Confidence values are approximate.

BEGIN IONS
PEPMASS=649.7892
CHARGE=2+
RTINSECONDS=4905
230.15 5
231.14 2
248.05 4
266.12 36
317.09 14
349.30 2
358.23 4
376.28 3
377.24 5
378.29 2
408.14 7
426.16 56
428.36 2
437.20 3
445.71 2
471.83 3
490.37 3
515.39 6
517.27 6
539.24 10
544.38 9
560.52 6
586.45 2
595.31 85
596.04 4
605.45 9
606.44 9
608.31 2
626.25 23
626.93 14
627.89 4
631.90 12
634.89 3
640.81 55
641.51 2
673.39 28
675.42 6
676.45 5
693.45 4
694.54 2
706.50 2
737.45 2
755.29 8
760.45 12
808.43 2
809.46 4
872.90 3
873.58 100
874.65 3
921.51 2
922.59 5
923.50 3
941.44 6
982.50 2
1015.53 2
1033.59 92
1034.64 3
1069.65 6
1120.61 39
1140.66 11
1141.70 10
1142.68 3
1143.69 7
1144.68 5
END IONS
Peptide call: (tmt)-QWESLC(cam)SC(cam), probability 0.99
Modifications: a TMT 6/10/11-plex tag on the N-terminus, carbamidomethylation on C6 and carbamidomethylation on C8 | Formula: C51[13C]4H84N13[15N]O18S2 | Bond coverage: 7 of 7 | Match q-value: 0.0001 | Protein: Zinc finger C3HC-type protein 1 (ZC3HC1, Q86WB0) | Residues: 495-502
Assigned peaks: 248.05 = y2-H2O | 266.12 = y2 | 358.23 = b1 | 408.14 = y3-H2O | 426.16 = y3 | 539.24 = y4 | 544.38 = b2 | 608.31 = y5-H2O | 626.25 = y5 | 640.81 = precursor-H2O(2+) | 673.39 = b3 | 755.29 = y6 | 760.45 = b4 | 873.58 = b5 | 874.65 = b5 M+1 | 941.44 = y7 | 1015.53 = b6-H2O | 1033.59 = b6 | 1034.64 = b6 M+1 | 1120.61 = b7

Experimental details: The biological material was derived from Homo sapiens. Sample conditions: run type: fraction series; strain: Jurkat; material: cells; health: T-cell acute lymphoblastic leukemia cell line; time: 4 hours; tmt channels: vehicle (DMSO) x3, ALV1 1 µM, ALV2 1 µM; fraction: 21. The digesting enzyme was trypsin. Run on Orbitrap Fusion Lumos, fragmented with CID. Fragment m/z values are accurate only to about 0.5.